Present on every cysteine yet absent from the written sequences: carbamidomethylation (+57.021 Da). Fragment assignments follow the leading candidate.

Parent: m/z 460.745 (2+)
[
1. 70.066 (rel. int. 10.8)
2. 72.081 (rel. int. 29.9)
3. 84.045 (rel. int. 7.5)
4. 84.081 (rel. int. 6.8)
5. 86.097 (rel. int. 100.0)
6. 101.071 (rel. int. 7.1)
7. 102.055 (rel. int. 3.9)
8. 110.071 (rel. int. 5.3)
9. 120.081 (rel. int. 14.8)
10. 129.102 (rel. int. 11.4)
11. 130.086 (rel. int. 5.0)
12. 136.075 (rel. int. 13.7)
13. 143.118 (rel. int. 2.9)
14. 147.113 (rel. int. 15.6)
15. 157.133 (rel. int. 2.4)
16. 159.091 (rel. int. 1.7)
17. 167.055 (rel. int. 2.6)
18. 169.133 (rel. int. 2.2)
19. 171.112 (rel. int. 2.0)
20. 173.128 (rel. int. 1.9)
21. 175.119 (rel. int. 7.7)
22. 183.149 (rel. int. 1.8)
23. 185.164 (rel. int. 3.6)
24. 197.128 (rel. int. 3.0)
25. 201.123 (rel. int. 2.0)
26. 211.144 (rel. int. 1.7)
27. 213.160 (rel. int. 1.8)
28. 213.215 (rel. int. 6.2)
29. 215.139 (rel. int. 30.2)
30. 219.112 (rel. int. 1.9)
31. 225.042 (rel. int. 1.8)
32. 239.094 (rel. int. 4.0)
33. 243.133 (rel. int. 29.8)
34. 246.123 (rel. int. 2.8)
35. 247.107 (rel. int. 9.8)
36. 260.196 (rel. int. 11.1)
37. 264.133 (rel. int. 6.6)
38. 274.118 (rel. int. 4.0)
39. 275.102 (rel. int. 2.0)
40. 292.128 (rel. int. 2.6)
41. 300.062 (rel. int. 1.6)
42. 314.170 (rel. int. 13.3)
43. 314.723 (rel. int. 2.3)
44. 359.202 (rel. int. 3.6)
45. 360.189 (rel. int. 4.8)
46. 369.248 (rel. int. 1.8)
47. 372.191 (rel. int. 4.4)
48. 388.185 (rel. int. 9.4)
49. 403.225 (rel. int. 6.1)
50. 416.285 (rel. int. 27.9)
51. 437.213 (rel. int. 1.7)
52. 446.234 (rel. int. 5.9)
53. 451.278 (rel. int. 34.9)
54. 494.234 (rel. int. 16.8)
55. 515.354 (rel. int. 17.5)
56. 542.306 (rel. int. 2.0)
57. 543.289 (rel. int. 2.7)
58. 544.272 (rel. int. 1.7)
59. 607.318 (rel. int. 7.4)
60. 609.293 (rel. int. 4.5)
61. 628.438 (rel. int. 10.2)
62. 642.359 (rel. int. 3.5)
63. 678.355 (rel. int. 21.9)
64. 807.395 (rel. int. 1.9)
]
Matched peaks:
| m/z | ion |
|---|---|
| 84.045 | Imm-E-H2O |
| 86.097 | Imm-L/I |
| 102.055 | Imm-E |
| 120.081 | Imm-F |
| 143.118 | int LG-CO |
| 171.112 | int LG |
| 175.119 | y1 |
| 215.139 | a2 |
| 243.133 | b2 |
| 314.170 | b3 |
| 437.213 | y3 |
| 494.234 | y4 |
| 607.318 | y5 |
| 678.355 | y6 |
| 807.395 | y7 |
Best candidate: LEALGFDR (confidence 99%)
Modifications: none; Calculated monoisotopic mass: 919.4763 Da; Cleavages seen: 6 of 7; Observed mass: 919.475 Da; Stretches of unproven order: F6-D7

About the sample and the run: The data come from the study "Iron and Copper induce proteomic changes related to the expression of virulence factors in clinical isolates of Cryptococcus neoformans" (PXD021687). Species sampled: Cryptococcus neoformans VNI. Conditions of this sample: strain: clinical isolate 2807 (VNI); material: cytoplasmic protein extract of yeast cells; medium: minimal medium. The enzyme used for digestion was trypsin. Instrument | Q Exactive HF.